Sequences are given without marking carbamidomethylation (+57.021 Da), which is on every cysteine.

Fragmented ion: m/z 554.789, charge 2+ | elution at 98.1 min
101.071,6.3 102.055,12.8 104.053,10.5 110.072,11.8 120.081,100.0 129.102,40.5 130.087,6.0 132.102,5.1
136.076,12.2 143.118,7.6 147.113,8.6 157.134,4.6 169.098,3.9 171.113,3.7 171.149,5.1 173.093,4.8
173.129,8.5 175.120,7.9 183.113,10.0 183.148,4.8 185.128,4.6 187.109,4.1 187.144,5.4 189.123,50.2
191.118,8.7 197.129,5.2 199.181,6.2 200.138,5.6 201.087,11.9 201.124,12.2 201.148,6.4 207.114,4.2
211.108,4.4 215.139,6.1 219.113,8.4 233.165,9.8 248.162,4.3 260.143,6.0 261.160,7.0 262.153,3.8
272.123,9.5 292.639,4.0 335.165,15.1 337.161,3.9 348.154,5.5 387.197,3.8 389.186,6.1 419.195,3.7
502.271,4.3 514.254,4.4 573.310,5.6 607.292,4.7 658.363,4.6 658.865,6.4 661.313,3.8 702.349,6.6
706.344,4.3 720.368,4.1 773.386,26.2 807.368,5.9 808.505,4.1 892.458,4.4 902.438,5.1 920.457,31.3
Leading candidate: MKEIAEAFLG
Confidence: 99%
Modified residues: none
Calculated monoisotopic mass: 1107.5634 Da
Intensity explained: 57%
Bond coverage: 7 of 9
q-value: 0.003
Order not shown by the fragments: M1-K2, L9-G10
Fragment matches: 120.081 immonium F, 189.123 y2, 920.457 b8, 773.386 b7, 102.055 immonium E, 201.087 internal AE, 104.053 immonium M, 233.165 internal FL-CO, 272.123 internal AEA, 191.118 internal AF-CO, 219.113 internal AF, 261.160 internal FL, 702.349 b6, 389.186 b3, 260.143 b2, 573.310 b5, 348.154 internal EAF, 902.438 b8-H2O, 173.093 internal AE-CO, 157.134 internal IA-CO, 185.128 internal IA, 892.458 a8, 502.271 b4, 387.197 b7 2+, 419.195 internal AEAF, 171.113 y2-H2O

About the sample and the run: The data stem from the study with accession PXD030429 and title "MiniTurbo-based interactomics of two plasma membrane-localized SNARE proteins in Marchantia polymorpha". This sample is of Marchantia polymorpha origin. The peptides come from proteins digested with trypsin. Spectra were acquired by HCD fragmentation; the instrument was Q Exactive.